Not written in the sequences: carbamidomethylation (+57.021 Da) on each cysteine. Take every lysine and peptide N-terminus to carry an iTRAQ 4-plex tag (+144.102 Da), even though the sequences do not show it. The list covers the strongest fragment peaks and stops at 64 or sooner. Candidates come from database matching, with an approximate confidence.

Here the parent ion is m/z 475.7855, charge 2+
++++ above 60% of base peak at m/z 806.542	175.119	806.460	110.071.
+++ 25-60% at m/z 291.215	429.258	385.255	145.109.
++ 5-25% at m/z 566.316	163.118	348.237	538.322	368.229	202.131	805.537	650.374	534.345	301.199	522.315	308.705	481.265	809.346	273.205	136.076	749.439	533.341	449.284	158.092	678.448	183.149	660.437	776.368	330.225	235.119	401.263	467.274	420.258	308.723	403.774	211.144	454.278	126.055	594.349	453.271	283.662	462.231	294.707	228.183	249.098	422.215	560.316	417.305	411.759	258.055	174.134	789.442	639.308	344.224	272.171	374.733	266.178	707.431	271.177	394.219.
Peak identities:
| m/z | ion |
|---|---|
| 175.119 | y1 +R |
| 385.255 | y3 +PL |
| 522.315 | y4 +H |
| 650.374 | y5 +Q |
| 749.439 | y6 +V |
| 202.131 | b1 +G |
| 301.199 | b2 +V |
| 429.258 | b3 +Q |
| 566.316 | b4 +H |
| 283.662 | b4²⁺ |
| 158.092 | y1-NH3 |
| 271.177 | y2-NH3 |
| 368.229 | y3-NH3 |
| 174.134 | a1 |
| 273.205 | a2 |
| 401.263 | a3 |
| 538.322 | a4 |
| 467.274 | parent-NH3²⁺ |
| 110.071 | imm H |
| 145.109 | cleaved tag |
Possible identities:
1) GVQHPLR (prob. 98%)
Modified residues: only the fixed ones; Chemical formula: C39[13C]3H71N14[15N]O10; Error: -1.6 ppm; Explained intensity: 43%; Backbone bonds with an ion: 5 of 6; Source protein: Vacuolar protein sorting-associated protein 35 (Vps35, Q9EQH3); Protein positions: 139-145; Precursor neutral mass: 949.556 Da; Stretches of unproven order: P5-L6

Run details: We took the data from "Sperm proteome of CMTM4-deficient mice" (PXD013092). Species: Mus musculus. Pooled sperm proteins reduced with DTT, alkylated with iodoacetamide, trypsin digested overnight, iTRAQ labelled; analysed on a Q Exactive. Recorded for this sample: material: sperm; itraq mix: Cmtm4 knockout and wild type. Digested with trypsin. The instrument was Q Exactive.